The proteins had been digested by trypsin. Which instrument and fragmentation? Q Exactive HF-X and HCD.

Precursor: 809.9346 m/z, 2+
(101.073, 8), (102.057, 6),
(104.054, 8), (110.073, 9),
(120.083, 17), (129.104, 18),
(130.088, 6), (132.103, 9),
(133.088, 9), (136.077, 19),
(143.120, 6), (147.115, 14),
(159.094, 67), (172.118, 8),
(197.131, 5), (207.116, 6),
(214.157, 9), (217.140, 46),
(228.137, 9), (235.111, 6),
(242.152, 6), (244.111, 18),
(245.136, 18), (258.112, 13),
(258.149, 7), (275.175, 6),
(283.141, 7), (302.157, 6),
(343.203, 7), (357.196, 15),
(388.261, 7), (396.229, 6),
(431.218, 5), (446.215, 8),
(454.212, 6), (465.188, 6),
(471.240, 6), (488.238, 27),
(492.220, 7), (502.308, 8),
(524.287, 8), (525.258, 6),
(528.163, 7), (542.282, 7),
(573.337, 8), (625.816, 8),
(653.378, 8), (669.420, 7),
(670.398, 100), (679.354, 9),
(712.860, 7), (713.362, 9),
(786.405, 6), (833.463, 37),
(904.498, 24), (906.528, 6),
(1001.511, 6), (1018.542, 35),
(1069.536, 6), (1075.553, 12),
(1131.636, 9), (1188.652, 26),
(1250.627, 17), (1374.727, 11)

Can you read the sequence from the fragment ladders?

With m/z 809.9346 and charge 2+, the precursor has a neutral mass of 1617.855 Da.

y ions read from the C-terminal end; the starting point is water plus a proton (19.018):
y1 147.115: +128.097 = K
y2 275.175: +128.060 = Q
y3 388.261: +113.086 = L/I
y4 502.308: +114.047 = N
y5 573.337: +71.029 = A
y6 670.398: +97.061 = P
y7 833.463: +163.065 = Y
y8 904.498: +71.035 = A
y9 1018.542: +114.044 = N
y10 1131.636: +113.094 = L/I
y11 1188.652: +57.016 = G
y12 1374.727: +186.075 = W
How far from the last y ion to MH+? 244.13 = a mass that would fit F + P, or L/I + M

b ladder, starting at 1.007 for a proton, read from the N-terminus:
b2 245.136: +244.129 = a mass that would fit F + P, or L/I + M
b3 431.218: +186.082 = W
b4 488.238: +57.020 = G
b? 786.405: +298.167 = a gap (residues unknown)

Together the steps give <gap 244.129>WGLNAYPANLQK, with each open stretch written as its mass. Each L may be isoleucine.

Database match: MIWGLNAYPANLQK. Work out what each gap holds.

The gap of 244.129 is MI, calculated 244.125.
Whole peptide: calculated 1617.834 Da, measured 1617.855.

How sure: high
Peak assignments:
101.073,imm Q
104.054,imm M
129.104,y1-H2O+
130.088,y1-NH3+
136.077,imm Y
147.115,y1+
159.094,imm W
207.116,internal AY-CO
214.157,internal LQ-CO
217.140,a2+
228.137,internal LN
235.111,internal AY
242.152,internal LQ
244.111,internal WG
245.136,b2+
258.149,y2-NH3+
275.175,y2+
357.196,internal IWG
388.261,y3+
396.229,internal PANL
431.218,b3+
471.240,internal WGLN
488.238,b4+
502.308,y4+
524.287,internal PANLQ
573.337,y5+
653.378,y6-NH3+
670.398,y6+
679.354,y12-NH3++
786.405,b7+
833.463,y7+
904.498,y8+
1001.511,y9-NH3+
1018.542,y9+
1131.636,y10+
1188.652,y11+
1374.727,y12+